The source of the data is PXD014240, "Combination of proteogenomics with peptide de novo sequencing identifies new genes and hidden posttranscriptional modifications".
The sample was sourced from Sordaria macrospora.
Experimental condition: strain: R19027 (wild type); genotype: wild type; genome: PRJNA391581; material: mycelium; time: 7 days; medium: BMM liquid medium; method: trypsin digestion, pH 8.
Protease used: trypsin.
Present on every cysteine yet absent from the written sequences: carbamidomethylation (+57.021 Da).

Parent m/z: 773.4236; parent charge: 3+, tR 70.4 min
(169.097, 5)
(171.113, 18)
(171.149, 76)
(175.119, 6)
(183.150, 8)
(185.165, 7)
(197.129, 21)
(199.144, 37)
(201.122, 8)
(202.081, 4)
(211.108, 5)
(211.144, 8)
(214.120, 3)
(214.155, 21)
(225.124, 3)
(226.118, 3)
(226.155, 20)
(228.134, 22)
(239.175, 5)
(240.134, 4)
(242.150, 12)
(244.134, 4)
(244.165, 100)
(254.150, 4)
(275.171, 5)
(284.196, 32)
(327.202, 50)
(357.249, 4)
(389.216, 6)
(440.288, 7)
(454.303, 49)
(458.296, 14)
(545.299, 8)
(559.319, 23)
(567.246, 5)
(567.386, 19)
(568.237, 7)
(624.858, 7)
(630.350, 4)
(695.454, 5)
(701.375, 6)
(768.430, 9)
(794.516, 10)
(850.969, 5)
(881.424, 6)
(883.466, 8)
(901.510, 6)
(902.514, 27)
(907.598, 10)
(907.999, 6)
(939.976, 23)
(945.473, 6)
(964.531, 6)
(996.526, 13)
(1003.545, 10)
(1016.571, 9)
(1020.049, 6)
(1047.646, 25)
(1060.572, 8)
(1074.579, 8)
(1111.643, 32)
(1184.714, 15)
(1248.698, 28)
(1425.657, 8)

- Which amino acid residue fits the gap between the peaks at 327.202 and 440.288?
  Gap of 113.086 observed, consistent with residue mass 113.084 for leucine or isoleucine (L/I).

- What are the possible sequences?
  1) VVQLNNDSTVHGM(ox)LVQLPLPK | almost certain

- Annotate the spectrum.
  171.15 is a(2) | 183.15 is int. LP-CO | 199.14 is b(2) | 201.12 is int. TV | 211.14 is int. LP | 214.16 is int. QL-CO | 226.16 is y(2)-H2O | 228.13 is int. VQ | 242.15 is int. QL | 244.17 is y(2) | 284.20 is y(5)++ | 327.20 is b(3) | 357.25 is y(3) | 440.29 is b(4) | 454.30 is y(4) | 567.39 is y(5) | 624.86 is y(11)++ | 695.45 is y(6) | 768.43 is y(14)++ | 794.52 is y(7) | 907.60 is y(8) | 939.98 is y(17)++ | 964.53 is y(18)-CH4SO++ | 996.53 is y(18)++ | 1060.57 is y(19)++ | 1111.64 is y(10) | 1184.71 is y(11)-CH4SO | 1248.70 is y(11)

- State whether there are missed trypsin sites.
  No, none.

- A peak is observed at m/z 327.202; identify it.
  What appears at m/z 327.202 is b(3), namely the first 3 residues (VVQ), charge 1+.

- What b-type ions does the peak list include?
  b2, b3 and b4.

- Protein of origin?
  C-1-tetrahydrofolate synthase, cytoplasmic (SMACR_06300, A0A8S9A023), residues 292 to 312.